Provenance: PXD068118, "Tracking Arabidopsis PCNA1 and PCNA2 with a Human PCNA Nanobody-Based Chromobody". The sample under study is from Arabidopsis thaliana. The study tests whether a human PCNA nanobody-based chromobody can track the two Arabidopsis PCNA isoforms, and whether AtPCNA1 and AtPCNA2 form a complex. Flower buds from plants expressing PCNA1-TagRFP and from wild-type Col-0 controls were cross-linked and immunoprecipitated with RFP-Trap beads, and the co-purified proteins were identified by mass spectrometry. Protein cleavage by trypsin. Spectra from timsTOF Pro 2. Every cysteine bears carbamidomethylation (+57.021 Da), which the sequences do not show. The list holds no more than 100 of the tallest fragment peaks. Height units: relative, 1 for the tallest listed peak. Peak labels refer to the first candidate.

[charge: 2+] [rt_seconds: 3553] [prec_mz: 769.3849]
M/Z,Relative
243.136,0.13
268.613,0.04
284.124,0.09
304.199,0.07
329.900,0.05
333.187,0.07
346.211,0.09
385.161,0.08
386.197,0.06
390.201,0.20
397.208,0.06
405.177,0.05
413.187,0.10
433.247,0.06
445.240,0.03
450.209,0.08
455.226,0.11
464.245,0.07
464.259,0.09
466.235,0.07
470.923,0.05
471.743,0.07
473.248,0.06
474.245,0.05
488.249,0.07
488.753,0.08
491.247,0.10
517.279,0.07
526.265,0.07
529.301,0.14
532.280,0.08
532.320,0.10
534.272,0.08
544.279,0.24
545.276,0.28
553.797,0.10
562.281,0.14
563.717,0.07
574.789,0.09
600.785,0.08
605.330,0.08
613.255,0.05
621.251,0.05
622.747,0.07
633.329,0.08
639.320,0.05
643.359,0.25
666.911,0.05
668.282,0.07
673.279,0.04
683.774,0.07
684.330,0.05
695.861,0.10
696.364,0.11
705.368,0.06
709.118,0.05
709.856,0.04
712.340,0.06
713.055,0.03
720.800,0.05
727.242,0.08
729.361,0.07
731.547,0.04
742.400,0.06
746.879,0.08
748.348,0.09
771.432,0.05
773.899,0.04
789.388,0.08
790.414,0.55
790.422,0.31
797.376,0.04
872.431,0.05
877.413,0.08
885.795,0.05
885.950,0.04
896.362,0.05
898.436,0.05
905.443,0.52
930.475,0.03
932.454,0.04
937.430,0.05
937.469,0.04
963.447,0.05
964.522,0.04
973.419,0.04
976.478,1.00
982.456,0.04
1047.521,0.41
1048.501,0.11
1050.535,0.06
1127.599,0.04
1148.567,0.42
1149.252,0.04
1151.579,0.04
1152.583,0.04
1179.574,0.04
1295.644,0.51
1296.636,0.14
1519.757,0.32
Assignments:
b2	243.136
y3	333.187
b3	390.201
AADF internal	405.177
LFTA internal	433.247
b4-H2O	473.248
y9^2	488.753
b4	491.247
y5	529.301
b5-H2O	544.279
b5	562.281
y11^2	574.789
a6	605.330
b6	633.329
y12-H2O^2	639.320
y6	643.359
y13-H2O^2	695.861
y13-NH3^2	696.364
b7	748.348
y7	790.422
b8-H2O	877.413
y8	905.443
y9	976.478
y10	1047.521
y11	1148.567
y12	1295.644
Potential peptides:
1. ELFTAADFNPVSAR 0.99
Molecular formula: C69H104N18O22
Calculated mass: 1536.7573 Da
Mass error: -1.3 ppm
Share of listed intensity explained: 50%
Measured neutral mass: 1536.755 Da
Residues whose order the peaks leave open: E1-L2, P10-V11, S12-R14